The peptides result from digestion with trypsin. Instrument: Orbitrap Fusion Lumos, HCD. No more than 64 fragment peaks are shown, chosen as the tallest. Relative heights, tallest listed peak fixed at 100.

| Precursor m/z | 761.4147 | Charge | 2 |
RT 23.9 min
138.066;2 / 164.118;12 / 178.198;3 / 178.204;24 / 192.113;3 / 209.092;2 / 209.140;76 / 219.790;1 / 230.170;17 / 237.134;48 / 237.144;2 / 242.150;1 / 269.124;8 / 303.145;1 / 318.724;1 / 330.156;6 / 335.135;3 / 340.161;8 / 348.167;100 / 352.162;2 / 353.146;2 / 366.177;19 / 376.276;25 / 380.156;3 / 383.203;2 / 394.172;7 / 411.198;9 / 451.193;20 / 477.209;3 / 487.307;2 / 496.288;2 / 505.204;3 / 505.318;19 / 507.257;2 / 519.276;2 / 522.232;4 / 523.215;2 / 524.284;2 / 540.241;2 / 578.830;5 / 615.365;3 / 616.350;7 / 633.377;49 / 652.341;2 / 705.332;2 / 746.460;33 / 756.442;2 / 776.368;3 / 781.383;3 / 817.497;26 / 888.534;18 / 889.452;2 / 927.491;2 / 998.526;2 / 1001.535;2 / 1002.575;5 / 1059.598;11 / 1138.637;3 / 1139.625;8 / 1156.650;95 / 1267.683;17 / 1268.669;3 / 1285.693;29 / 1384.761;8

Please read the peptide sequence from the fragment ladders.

Precursor m/z = 761.4147, charge = 2+, neutral mass = 1520.815 Da.

y ladder as read from the C-terminus, with water plus a proton (19.018) as the base:
y1 376.276: +357.258 = K(+229.16)
y2 505.318: +129.042 = E
y3 633.377: +128.059 = Q
y4 746.460: +113.083 = L/I
y5 817.497: +71.037 = A
y6 888.534: +71.037 = A
y7 1002.575: +114.041 = N
y8 1059.598: +57.023 = G
y9 1156.650: +97.052 = P
y10 1285.693: +129.043 = E
y11 1384.761: +99.068 = V
Gap between the last y ion and the whole peptide (MH+): 137.06 = H

Start at 1.007 (a proton) and follow the b series from the N-terminus:
b2 237.134: +236.127 = possibly H + V (order not shown)
b3 366.177: +129.043 = E
b ion 705.332: +339.155 = unidentified residues
b ion 776.368: +71.036 = A
b ion 889.452: +113.084 = L/I
From the final b ion to the full peptide (MH+, water subtracted): 614.36 = unidentified residues

Peptide match HVEPGNAAIQEK(tmt); calc. mass 1520.815 Da. The masses do not tell L from I, so that choice is not read from the ladders.

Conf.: secure
Matched peaks:
  376.276 y1
  505.318 y2
  633.377 y3
  746.460 y4
  817.497 y5
  888.534 y6
  1002.575 y7
  1059.598 y8
  1156.650 y9
  578.830 y9²⁺
  1285.693 y10
  1384.761 y11
  237.134 b2
  366.177 b3
  705.332 b7
  776.368 b8
  889.452 b9
  487.307 y2-H2O
  615.365 y3-H2O
  616.350 y3-NH3
  1138.637 y9-H2O
  1139.625 y9-NH3
  1267.683 y10-H2O
  1268.669 y10-NH3
  348.167 b3-H2O
  209.140 a2
  242.150 int. IQ
  269.124 int. PGN
  340.161 int. PGNA
  411.198 int. PGNAA
  524.284 int. PGNAAI
  230.170 whole tag